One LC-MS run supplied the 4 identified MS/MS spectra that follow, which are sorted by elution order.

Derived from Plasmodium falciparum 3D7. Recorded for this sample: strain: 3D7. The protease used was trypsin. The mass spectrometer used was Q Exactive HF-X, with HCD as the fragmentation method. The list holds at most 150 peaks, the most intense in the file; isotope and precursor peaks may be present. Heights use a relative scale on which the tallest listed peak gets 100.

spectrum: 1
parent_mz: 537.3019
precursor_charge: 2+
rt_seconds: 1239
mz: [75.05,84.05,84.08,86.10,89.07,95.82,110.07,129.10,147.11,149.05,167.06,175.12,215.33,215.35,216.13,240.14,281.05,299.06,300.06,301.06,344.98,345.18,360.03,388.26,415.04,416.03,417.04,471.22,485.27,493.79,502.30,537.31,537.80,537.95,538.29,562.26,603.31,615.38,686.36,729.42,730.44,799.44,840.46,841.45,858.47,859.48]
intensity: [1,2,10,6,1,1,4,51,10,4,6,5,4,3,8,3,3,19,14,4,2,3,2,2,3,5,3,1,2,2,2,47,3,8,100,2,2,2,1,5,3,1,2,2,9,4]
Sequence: SKENLNLQK (99%)
Explained intensity: 32%
Bond coverage: 7 of 8
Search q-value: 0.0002
Protein match: Mitochondrial-processing peptidase subunit alpha, putative (PF3D7_0523100, Q8I3N3)
Species: Plasmodium falciparum
Annotated peaks: 129.10 -> y1-H2O, 84.08 -> imm. K-NH3, 147.11 -> y1, 858.47 -> y7, 216.13 -> b2, 86.10 -> imm. L/I, 729.42 -> y6, 859.48 -> y7 iso1, 345.18 -> b3, 840.46 -> y7-H2O, 84.05 -> imm. E-H2O, 485.27 -> y4-NH3, 388.26 -> y3, 502.30 -> y4, 615.38 -> y5, 493.79 -> y8++, 471.22 -> ENLN internal

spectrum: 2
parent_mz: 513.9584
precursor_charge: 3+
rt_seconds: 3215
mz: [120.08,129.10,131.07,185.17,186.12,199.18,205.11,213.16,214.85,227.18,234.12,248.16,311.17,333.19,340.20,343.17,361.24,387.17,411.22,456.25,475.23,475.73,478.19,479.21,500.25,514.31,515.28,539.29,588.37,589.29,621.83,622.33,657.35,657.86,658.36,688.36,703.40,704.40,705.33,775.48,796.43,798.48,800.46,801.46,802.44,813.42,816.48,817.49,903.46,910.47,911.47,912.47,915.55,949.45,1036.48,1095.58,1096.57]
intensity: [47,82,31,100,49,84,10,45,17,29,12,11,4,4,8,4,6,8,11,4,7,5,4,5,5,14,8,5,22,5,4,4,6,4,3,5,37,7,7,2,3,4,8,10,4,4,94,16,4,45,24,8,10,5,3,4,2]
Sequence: IIAFGKPSAMIYTK (99%)
Explained intensity: 40%
Bond coverage: 7 of 13
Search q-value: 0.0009
Protein match: Hsc70-interacting protein (PF3D7_0527500, Q8I3J0)
Species: Plasmodium falciparum
Annotated peaks: 199.18 -> a2, 129.10 -> y1-H2O, 120.08 -> imm. F, 910.47 -> y8, 227.18 -> b2, 911.47 -> y8 iso1, 248.16 -> y2, 411.22 -> y3, 387.17 -> PSAM internal, 912.47 -> y8 iso2, 657.35 -> y12++, 500.25 -> PSAMI internal, 539.29 -> y10-H2O++, 1095.58 -> y10, 657.86 -> y12++ iso1, 813.42 -> y7, 621.83 -> y11++, 333.19 -> FGK internal, 658.36 -> y12++ iso2

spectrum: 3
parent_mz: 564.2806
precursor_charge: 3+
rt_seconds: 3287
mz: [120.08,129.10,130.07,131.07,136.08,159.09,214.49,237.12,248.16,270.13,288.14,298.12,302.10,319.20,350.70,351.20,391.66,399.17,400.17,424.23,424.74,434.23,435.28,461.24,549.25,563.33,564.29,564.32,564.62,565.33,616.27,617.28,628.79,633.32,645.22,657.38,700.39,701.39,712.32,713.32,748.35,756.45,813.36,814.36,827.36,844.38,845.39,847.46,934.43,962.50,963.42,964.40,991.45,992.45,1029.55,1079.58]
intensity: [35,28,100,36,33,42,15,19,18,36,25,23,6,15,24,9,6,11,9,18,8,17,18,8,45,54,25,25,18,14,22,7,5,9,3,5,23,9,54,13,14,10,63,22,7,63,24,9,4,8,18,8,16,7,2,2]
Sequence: ERTDNLDFHQFLR (90%)
Explained intensity: 29%
Bond coverage: 5 of 12
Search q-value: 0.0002
Protein match: Plasmodium RESA N-terminal domain-containing protein (PF3D7_0801000, Q8IAK9)
Species: Plasmodium falciparum
Annotated peaks: 844.38 -> b7, 120.08 -> imm. F, 564.29 -> precursor+++, 845.39 -> b7 iso1, 350.70 -> y5++, 700.39 -> y5, 616.27 -> b5, 435.28 -> y3, 424.23 -> y6++, 991.45 -> b8, 701.39 -> y5 iso1, 351.20 -> y5++ iso1, 847.46 -> y6, 424.74 -> y6++ iso1, 962.50 -> y7, 827.36 -> b7-NH3, 992.45 -> b8 iso1, 617.28 -> b5 iso1, 628.79 -> b10++

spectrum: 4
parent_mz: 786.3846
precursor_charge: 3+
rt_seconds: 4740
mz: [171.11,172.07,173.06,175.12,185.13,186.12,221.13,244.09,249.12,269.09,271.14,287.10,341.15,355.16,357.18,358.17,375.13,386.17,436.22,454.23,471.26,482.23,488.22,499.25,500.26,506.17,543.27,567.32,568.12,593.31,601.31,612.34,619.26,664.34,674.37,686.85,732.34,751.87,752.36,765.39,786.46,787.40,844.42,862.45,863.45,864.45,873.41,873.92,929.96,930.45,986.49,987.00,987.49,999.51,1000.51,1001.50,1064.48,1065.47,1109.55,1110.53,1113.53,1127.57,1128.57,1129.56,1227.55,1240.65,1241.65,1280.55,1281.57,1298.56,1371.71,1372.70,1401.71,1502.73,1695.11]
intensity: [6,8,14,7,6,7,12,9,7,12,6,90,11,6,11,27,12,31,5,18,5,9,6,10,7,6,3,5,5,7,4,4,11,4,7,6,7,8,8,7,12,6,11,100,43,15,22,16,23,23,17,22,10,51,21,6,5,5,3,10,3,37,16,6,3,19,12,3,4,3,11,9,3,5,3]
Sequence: DGNVLLNEMMIQHPTASMLSR (99%)
Explained intensity: 78%
Bond coverage: 15 of 20
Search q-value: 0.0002
Protein match: T-complex protein 1 subunit zeta (PF3D7_0608700, C6KST5)
Species: Plasmodium falciparum
Annotated peaks: 862.45 -> y8, 287.10 -> b3, 999.51 -> y9, 863.45 -> y8 iso1, 1127.57 -> y10, 386.17 -> b4, 358.17 -> a4, 929.96 -> y16++, 930.45 -> y16++ iso1, 873.41 -> y15++, 987.00 -> y17++ iso1, 1000.51 -> y9 iso1, 1240.65 -> y11, 986.49 -> y17++, 1128.57 -> y10 iso1, 864.45 -> y8 iso2, 173.06 -> b2, 375.13 -> NEM internal, 269.09 -> b3-H2O, 1241.65 -> y11 iso1, 1371.71 -> y12, 844.42 -> y8-H2O, 357.18 -> LNE internal, 1110.53 -> y10-NH3, 987.49 -> y17++ iso2, 499.25 -> b5, 482.23 -> b5-NH3, 244.09 -> NE internal, 752.36 -> y13++ iso1, 751.87 -> y13++, 172.07 -> GN internal, 175.12 -> y1, 765.39 -> y7, 500.26 -> b5 iso1, 593.31 -> y5, 488.22 -> LNEM internal, 271.14 -> GNV internal, 1502.73 -> y13, 471.26 -> a5, 664.34 -> y6, 601.31 -> PTASML internal, 612.34 -> b6, 1109.55 -> y10-H2O